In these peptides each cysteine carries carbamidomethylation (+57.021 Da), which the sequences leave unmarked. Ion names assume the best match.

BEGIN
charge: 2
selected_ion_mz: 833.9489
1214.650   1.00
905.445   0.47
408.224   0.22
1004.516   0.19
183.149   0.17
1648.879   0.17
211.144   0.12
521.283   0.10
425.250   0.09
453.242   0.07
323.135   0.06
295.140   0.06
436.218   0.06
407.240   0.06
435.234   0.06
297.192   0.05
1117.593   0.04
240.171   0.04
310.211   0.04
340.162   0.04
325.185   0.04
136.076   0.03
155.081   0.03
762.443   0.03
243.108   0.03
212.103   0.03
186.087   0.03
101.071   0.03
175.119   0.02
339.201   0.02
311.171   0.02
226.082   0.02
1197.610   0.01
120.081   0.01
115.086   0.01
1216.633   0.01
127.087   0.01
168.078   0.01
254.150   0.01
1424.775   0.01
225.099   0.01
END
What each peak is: 175.119 (y1) | 521.283 (y4) | 905.445 (y8) | 1004.516 (y9) | 1117.593 (y10) | 1214.650 (y11) | 1424.775 (y13) | 186.087 (b2) | 243.108 (b3) | 340.162 (b4) | 453.242 (b5) | 762.443 (b8) | 1197.610 (y11-NH3) | 168.078 (b2-H2O) | 225.099 (b3-H2O) | 226.082 (b3-NH3) | 323.135 (b4-NH3) | 435.234 (b5-H2O) | 436.218 (b5-NH3) | 101.071 (a1) | 425.250 (a5) | 127.087 (int GP-CO) | 155.081 (int GP) | 183.149 (int PI-CO) | 211.144 (int PI) | 212.103 (int GGP) | 310.211 (int PIV) | 325.185 (int GGPI) | 120.081 (Imm-F)
Leading candidate: QGGPIPIVPTADFQAR - near certain
Elemental formula: C75H119N21O22 | Calculated monoisotopic mass: 1665.8839 Da | Intensity explained: 80% | Cleavages seen: 9 of 15 | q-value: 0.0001 | Protein match: glutamate dehydrogenase [NAD(P)(+)] (glud1b, Q6P3L9) | Neutral mass: 1665.883 Da | Order not fixed by the main ion series: Q1-G2, P9-D12, F13-A15

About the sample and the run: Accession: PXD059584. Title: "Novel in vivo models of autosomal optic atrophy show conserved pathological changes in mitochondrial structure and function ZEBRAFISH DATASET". The sample originates from Danio rerio. Recorded for this sample: material: larval heads. Digestion was done with trypsin. Note that the instrument was Q Exactive. Fragment peaks have been charge-reduced to 1+ wherever their charge could be determined.